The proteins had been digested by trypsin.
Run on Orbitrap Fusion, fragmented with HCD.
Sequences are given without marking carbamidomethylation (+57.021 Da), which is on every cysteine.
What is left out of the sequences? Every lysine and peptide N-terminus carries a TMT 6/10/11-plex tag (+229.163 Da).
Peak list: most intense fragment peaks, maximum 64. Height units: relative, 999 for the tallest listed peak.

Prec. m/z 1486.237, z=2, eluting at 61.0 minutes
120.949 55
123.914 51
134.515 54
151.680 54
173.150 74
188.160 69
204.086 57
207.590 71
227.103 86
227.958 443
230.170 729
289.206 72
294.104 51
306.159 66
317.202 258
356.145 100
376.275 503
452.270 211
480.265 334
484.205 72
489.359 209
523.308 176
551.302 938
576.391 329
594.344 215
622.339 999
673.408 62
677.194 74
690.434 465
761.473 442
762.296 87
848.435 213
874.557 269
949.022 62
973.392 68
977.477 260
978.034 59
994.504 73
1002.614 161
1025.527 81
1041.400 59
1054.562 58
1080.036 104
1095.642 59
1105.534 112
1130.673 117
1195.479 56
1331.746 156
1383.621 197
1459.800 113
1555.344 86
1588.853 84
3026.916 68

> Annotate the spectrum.
| m/z | ion |
|---|---|
| 227.103 | internal PE |
| 230.170 | intact tag |
| 289.206 | a1 |
| 317.202 | b1 |
| 356.145 | internal PEE |
| 376.275 | y1 |
| 452.270 | a2 |
| 480.265 | b2 |
| 484.205 | internal PEEQ |
| 489.359 | y2 |
| 523.308 | a3 |
| 551.302 | b3 |
| 576.391 | y3 |
| 594.344 | a4 |
| 622.339 | b4 |
| 673.408 | y4-NH3 |
| 690.434 | y4 |
| 761.473 | y5 |
| 762.296 | internal PEEQYD |
| 848.435 | b6 |
| 874.557 | y6 |
| 977.477 | b7 |
| 1002.614 | y7 |
| 1105.534 | b8 |
| 1130.673 | y8 |
| 1331.746 | y10 |
| 1383.621 | b10 |
| 1459.800 | y12 |
| 1588.853 | y13 |

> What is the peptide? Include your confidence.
{"SYAAPEEQYDEGASNQQIANSLK": "99%"}

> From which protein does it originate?
RE49895p (TwdlD, Q9VBD2), residues 85 to 107.

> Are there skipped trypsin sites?
Missed cleavages: none.